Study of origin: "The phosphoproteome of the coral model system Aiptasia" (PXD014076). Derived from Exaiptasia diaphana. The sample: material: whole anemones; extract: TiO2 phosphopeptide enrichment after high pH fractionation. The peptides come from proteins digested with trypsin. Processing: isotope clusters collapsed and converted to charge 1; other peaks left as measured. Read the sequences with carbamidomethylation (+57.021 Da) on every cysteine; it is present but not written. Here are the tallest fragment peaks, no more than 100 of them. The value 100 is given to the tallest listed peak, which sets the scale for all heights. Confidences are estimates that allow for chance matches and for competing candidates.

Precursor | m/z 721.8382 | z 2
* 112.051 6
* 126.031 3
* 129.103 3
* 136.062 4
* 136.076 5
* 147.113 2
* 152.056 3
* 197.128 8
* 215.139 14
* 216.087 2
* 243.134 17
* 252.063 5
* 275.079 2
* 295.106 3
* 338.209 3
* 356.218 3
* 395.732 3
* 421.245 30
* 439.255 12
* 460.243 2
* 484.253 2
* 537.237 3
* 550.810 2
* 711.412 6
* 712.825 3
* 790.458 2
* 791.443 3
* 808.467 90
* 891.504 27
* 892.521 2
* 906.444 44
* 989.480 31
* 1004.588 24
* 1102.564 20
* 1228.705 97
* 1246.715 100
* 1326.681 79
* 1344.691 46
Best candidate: EIIT(ph)PPLS(ph)REK
Conf.: 0.99
Other possibilities: none
Precursor mass error: -0.0 ppm
Share of listed intensity explained: 35%
Bonds covered: 4 of 10
Neutral mass: 1441.662 Da
Peak assignments:
129.103	y(1)-H2O
147.113	y(1)
215.139	a(2)
243.134	b(2)
338.209	b(3)-H2O
356.218	b(3)
439.255	b(4)-H3PO4
537.237	b(4)
711.412	y(6)-H3PO4
808.467	y(7)-H3PO4
906.444	y(7)
989.480	y(8)-H3PO4
1102.564	y(9)-H3PO4